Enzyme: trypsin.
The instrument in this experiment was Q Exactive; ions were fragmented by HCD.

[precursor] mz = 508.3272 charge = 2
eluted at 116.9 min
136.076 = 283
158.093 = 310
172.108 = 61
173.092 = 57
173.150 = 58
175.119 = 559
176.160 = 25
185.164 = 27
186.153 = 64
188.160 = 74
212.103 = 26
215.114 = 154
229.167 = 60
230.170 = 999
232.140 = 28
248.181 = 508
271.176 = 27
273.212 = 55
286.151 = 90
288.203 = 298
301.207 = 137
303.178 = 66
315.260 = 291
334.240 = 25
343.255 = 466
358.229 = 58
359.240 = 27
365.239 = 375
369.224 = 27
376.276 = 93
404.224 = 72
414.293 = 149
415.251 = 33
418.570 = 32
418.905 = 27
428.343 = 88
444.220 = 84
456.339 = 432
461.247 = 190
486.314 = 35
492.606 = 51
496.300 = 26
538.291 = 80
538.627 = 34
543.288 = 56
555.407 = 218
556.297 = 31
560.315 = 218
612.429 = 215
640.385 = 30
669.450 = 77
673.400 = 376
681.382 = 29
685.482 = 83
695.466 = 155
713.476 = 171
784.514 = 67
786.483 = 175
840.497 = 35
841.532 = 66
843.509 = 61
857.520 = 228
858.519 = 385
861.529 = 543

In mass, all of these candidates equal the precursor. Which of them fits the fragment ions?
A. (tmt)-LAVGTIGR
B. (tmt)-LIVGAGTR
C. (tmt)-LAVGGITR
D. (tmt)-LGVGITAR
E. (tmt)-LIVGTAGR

E, that is, (tmt)-LIVGTAGR.

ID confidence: very high
Fragment annotation:
- intact tag, 230.17
- y1, 175.12
- b1, 343.26
- b2, 456.34
- y7, 673.40
- y1-NH3, 158.09
- a1, 315.26
- y6, 560.32
- b3, 555.41
- b4, 612.43
- y5, 461.25
- b5, 713.48
- b5-H2O, 695.47
- y2-NH3, 215.11
- y3-NH3, 286.15
- a2, 428.34
- y5-NH3, 444.22
- a5, 685.48
- y4, 404.22
- b6, 784.51
- y3, 303.18
- b7, 841.53
- internal TA, 173.09
- y6-NH3, 543.29
- y2, 232.14